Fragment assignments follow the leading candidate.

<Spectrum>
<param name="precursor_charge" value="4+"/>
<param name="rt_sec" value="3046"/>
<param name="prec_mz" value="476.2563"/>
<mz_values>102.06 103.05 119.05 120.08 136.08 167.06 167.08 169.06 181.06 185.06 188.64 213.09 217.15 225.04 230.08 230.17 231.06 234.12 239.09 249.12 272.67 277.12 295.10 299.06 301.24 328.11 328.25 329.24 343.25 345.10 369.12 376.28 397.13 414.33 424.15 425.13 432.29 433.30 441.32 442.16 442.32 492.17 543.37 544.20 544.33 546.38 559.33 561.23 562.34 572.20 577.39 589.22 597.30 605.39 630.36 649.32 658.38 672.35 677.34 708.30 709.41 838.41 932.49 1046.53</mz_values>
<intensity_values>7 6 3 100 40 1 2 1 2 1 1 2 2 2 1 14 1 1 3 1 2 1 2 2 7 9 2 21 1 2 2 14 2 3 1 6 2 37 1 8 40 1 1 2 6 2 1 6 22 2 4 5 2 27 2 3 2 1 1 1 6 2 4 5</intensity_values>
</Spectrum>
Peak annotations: 120.08: immonium F; 442.32: b2; 136.08: immonium Y; 433.30: y2; 605.39: b3; 562.34: y3; 329.24: b1; 230.17: whole tag; 376.28: y1; 328.11: int(PN(+0.98)D); 442.16: int(PN(+0.98)DN); 102.06: immonium E; 301.24: a1; 544.33: y3-H2O; 709.41: y4; 1046.53: b7; 589.22: int(PN(+0.98)DNF); 577.39: a3; 932.49: b6; 414.33: a2; 649.32: y9^2; 213.09: int(PN(+0.98)); 272.67: y3-H2O^2; 345.10: int(N(+0.98)DN); 217.15: y2^2; 277.12: int(FE); 231.06: int(N(+0.98)D); 230.08: int(DN); 249.12: int(FE-CO); 188.64: y1^2; 492.17: int(N(+0.98)DNF)
Peptide call: (+229.16)-VLYPN(+0.98)DNFFEGK(+229.16) - 85% or (+229.16)-VLYPNDN(+0.98)FFEGK(+229.16) - 10%
The fragments leave the site open.
Modified residues: a TMT 6/10/11-plex tag on the N-terminus, deamidation on N5 and a TMT 6/10/11-plex tag on K12
Calculated monoisotopic mass: 1900.9977 Da
Share of listed intensity explained: 85%
Bond coverage: 9 of 11
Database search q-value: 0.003
Protein: Glycogen phosphorylase, muscle form (PYGM, P00489)
Position in protein: 279-290

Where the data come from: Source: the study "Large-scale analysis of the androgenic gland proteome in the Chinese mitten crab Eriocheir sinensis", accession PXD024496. Biological source: Eriocheir sinensis. Conditions of this sample: material: androgenic gland. Protease: trypsin. Tandem mass spectra were obtained on Q Exactive HF by means of HCD fragmentation.